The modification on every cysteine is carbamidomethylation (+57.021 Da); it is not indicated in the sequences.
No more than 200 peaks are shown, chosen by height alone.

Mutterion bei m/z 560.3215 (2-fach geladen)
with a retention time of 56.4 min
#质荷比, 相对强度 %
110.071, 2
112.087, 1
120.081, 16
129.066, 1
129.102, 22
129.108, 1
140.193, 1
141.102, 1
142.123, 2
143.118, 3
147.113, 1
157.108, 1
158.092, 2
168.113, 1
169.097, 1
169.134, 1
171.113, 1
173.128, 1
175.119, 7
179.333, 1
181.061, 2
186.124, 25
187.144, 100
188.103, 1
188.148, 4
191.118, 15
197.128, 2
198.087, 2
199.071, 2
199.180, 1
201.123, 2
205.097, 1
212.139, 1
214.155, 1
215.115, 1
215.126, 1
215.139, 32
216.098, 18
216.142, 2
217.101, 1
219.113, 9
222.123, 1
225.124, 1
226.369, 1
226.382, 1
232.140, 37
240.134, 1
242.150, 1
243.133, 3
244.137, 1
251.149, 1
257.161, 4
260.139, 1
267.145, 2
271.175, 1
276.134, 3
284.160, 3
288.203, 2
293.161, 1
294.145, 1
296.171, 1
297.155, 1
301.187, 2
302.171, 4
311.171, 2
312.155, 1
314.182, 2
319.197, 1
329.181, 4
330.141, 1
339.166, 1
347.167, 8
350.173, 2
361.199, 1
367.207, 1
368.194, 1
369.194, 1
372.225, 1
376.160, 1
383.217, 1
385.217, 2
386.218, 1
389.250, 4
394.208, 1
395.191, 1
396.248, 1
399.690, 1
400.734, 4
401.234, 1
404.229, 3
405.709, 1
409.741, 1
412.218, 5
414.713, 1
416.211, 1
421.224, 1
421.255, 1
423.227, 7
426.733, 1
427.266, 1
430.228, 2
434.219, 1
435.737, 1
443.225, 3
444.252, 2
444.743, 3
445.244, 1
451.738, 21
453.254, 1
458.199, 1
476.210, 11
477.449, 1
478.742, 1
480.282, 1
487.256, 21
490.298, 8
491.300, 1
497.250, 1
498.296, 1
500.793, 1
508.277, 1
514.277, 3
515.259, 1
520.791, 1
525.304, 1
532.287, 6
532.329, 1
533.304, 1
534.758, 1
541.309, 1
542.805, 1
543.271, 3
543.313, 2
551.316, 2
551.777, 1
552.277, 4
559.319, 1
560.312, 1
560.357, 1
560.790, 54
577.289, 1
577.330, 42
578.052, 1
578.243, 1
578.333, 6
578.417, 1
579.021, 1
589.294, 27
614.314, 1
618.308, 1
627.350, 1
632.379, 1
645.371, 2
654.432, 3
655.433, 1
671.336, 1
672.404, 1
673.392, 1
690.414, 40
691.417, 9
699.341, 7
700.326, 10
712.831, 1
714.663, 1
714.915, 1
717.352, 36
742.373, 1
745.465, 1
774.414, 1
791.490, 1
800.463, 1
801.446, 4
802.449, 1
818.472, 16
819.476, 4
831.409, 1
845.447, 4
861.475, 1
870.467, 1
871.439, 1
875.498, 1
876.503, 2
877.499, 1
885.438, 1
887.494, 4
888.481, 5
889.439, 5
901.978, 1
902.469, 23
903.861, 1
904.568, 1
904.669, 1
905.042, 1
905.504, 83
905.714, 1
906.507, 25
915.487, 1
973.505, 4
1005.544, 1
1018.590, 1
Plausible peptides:
- TLSQLSTTLR (very high, 99%)
Precursor mass error: -1.0 ppm
Organism: Phaffia rhodozyma
Observed mass: 1118.628 Da
Explained peaks:
175.119	y1
288.203	y2
389.250	y3
490.298	y4
577.330	y5
690.414	y6
818.472	y7
409.741	y7 2+
905.504	y8
453.254	y8 2+
1018.590	y9
215.139	b2
302.171	b3
430.228	b4
543.313	b5
157.108	y1-H2O
158.092	y1-NH3
271.175	y2-NH3
372.225	y3-NH3
672.404	y6-H2O
673.392	y6-NH3
800.463	y7-H2O
801.446	y7-NH3
400.734	y7-H2O 2+
887.494	y8-H2O
888.481	y8-NH3
444.252	y8-H2O 2+
444.743	y8-NH3 2+
500.793	y9-H2O 2+
197.128	b2-H2O
284.160	b3-H2O
412.218	b4-H2O
525.304	b5-H2O
187.144	a2
551.316	precursor-H2O 2+
173.128	int. LS-CO
188.103	int. SQ-CO
198.087	int. SQ-H2O
201.123	int. LS
214.155	int. QL-CO
216.098	int. SQ
242.150	int. QL
311.171	int. LSQ-H2O
329.181	int. LSQ
416.211	int. SQLS
112.087	imm. R-NH3
188.148	a2 isotope
216.142	b2 isotope
217.101	int. SQ isotope
401.234	y7-H2O 2+ isotope
445.244	y8-NH3 2+ isotope
491.300	y4 isotope
578.333	y5 isotope
691.417	y6 isotope
802.449	y7-NH3 isotope
819.476	y7 isotope
906.507	y8 isotope

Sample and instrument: Species sampled: Phaffia rhodozyma. The sample: strain: CBS 6938; material: cells; time: 12 h culture; extract: K-ε-GG ubiquitin remnant peptide enrichment. Cleavage enzyme: trypsin. Acquisition: HCD on Q Exactive HF-X.